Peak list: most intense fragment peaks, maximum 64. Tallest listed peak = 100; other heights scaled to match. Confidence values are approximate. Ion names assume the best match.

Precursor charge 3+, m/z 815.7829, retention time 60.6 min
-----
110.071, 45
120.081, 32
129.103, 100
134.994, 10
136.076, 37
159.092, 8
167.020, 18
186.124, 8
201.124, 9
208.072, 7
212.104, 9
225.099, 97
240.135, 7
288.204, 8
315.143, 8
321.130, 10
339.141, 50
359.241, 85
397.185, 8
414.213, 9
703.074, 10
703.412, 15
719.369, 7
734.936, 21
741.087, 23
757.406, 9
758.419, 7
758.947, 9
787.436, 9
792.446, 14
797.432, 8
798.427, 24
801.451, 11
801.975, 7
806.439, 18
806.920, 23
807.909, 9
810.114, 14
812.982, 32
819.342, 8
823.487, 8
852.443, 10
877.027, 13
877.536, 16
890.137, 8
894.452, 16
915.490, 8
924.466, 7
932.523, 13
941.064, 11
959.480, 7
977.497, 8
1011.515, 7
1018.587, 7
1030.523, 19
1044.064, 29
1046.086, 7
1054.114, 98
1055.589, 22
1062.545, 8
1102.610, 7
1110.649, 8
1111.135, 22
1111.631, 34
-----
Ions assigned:
ion	m/z
y19++	1054.114
b2	225.099
y3	359.241
b3	339.141
imm(H)	110.071
y20++ isotope	1111.631
imm(F)	120.081
y15++	812.982
b19++	1044.064
y20+++	741.087
y20++	1111.135
y13++	734.936
y16++ isotope	877.536
y19+++ isotope	703.412
prec-NH3+++	810.114
y16++	877.027
y17++	941.064
y19+++	703.074
b3-H2O	321.130
internal NP	212.104
b9	977.497
internal KG	186.124
y7-NH3	823.487
b9-H2O	959.480
y20-NH3++	1102.610
Call: SHNPEQKGVPTGFILPIRDIRA
Reliability: 90%
Modifications: none | Precursor error: -0.8 ppm | Matched intensity: 57% | Cleavages seen: 7 of 21 | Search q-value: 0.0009 | Protein: C-1-tetrahydrofolate synthase, cytoplasmic (MTHFD1, P11586) | Order not fixed by the main ion series: S1-H2, P4-E5, G8-V9, P10-D19, I20-A22

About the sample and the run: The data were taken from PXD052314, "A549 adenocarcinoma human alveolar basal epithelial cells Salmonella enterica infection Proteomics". Organisms in this study: Escherichia coli and Homo sapiens. Experimental condition: strain: A549; material: cells. Peptides analyzed as is, no protease digest. Peptides were fragmented with HCD and the spectra were recorded on Orbitrap Exploris 480.